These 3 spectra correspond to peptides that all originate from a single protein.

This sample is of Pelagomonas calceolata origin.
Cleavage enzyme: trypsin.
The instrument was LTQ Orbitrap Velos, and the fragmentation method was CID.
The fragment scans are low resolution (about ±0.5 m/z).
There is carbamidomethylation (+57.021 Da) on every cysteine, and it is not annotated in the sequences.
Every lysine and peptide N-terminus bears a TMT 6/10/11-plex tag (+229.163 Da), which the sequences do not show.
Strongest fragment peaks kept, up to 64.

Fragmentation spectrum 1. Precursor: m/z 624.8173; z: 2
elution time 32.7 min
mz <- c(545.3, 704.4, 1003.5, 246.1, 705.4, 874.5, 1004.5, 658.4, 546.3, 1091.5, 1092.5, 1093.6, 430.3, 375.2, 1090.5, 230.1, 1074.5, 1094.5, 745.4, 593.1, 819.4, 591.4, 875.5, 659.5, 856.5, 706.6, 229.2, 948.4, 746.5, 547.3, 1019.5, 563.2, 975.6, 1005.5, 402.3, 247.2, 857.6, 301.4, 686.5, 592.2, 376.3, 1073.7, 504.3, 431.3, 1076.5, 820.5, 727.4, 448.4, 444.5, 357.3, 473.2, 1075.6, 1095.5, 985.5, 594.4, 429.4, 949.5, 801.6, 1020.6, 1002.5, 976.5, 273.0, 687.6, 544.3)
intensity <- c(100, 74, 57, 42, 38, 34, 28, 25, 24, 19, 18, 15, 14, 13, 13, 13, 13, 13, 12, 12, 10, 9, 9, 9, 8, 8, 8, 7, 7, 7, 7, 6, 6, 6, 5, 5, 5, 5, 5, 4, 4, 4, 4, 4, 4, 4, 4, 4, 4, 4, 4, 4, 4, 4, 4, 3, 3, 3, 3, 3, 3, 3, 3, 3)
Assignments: 229.2 = y2-NH3+; 246.1 = y2+; 301.4 = b1+; 375.2 = y3+; 376.3 = y3+ iso1; 402.3 = a2+; 430.3 = b2+; 431.3 = b2+ iso1; 504.3 = y4+; 545.3 = b3+; 546.3 = b3+ iso1; 591.4 = y5+; 592.2 = y5+ iso1; 658.4 = b4+; 659.5 = b4+ iso1; 686.5 = y6-H2O+; 704.4 = y6+; 705.4 = y6+ iso1; 727.4 = b5-H2O+; 745.4 = b5+; 746.5 = b5+ iso1; 819.4 = y7+; 820.5 = y7+ iso1; 856.5 = b6-H2O+; 857.6 = b6-H2O+ iso1; 874.5 = b6+; 875.5 = b6+ iso1; 948.4 = y8+; 949.5 = y8+ iso1; 975.6 = a7+; 985.5 = b7-H2O+; 1003.5 = b7+; 1004.5 = b7+ iso1; 1074.5 = b8+; 1075.6 = b8+ iso1
Sequence: AEDISEEAR
Match probability: 0.99

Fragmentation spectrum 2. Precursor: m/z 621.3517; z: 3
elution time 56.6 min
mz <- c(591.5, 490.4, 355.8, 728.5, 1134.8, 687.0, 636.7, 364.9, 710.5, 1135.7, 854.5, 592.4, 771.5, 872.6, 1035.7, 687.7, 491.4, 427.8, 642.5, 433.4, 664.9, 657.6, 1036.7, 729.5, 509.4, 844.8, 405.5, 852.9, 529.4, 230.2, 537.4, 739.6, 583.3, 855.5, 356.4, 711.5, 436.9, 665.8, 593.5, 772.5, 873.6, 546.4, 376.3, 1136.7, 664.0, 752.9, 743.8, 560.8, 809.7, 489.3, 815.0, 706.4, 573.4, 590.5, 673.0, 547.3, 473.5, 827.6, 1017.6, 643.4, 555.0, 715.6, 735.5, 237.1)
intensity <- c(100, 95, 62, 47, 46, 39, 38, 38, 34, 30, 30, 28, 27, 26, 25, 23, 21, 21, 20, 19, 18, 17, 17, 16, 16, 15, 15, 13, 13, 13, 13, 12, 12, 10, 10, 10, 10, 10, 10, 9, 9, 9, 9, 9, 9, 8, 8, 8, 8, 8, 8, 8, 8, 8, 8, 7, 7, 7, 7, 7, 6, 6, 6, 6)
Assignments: 364.9 = y8+++ or y5++; 376.3 = y1+; 405.5 = y6-H2O++; 427.8 = b6-H2O++; 433.4 = y2+; 436.9 = b6++; 473.5 = y3-NH3+; 490.4 = y3+; 491.4 = y3+ iso1; 509.4 = b7-H2O++; 529.4 = b3+; 537.4 = y8-H2O++; 546.4 = y8++; 573.4 = y4-H2O+; 591.5 = y4+; 592.4 = y4+ iso1; 636.7 = b9++; 642.5 = b4+; 643.4 = b4+ iso1; 687.0 = b10++; 706.4 = b11-H2O++; 710.5 = y5-H2O+; 728.5 = y5+; 729.5 = y5+ iso1; 752.9 = y12++; 771.5 = b5+; 772.5 = b5+ iso1; 827.6 = y6+; 872.6 = b6+; 873.6 = b6+ iso1; 1017.6 = b7-H2O+; 1035.7 = b7+; 1036.7 = b7+ iso1; 1134.8 = b8+; 1135.7 = b8+ iso1
Sequence: EGLIETYVHTGGK
Match probability: 0.99

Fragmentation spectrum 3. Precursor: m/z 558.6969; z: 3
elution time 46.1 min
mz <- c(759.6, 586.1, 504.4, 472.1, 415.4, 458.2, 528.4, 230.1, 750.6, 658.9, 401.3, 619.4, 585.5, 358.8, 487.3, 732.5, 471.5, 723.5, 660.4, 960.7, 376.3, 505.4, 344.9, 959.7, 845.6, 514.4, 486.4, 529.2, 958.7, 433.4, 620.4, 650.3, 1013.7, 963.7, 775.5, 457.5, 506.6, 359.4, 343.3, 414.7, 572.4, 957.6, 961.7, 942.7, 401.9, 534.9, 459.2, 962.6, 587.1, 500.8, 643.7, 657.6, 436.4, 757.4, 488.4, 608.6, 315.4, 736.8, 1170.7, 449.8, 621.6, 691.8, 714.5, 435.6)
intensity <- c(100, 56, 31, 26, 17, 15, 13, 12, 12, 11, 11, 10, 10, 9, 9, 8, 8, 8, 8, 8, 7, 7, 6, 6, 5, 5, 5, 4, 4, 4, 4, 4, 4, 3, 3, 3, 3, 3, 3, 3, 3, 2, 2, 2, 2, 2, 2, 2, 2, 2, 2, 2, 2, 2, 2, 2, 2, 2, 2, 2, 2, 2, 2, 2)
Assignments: 358.8 = b2++; 376.3 = y1+; 415.4 = b3++; 472.1 = b4++; 486.4 = y2-H2O+; 487.3 = y2-NH3+; 488.4 = y2-NH3+ iso1; 504.4 = y2+; 505.4 = y2+ iso1; 528.4 = b5++; 586.1 = b6++; 619.4 = y3+; 620.4 = y3+ iso1; 732.5 = y4+; 845.6 = y5+; 942.7 = b4+; 958.7 = y6+; 1170.7 = b6+
Sequence: EKILLDQK
Match probability: 0.99

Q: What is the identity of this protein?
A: Elongation factor Ts, mitochondrial (PECAL_1P32730, A0A8J2SFN5).

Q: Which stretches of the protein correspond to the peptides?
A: EGLIETYVHTGGK (123-135), AEDISEEAR (177-185), EKILLDQK (220-227).

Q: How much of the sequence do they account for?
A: Sequence coverage: 30/267 residues, 11%.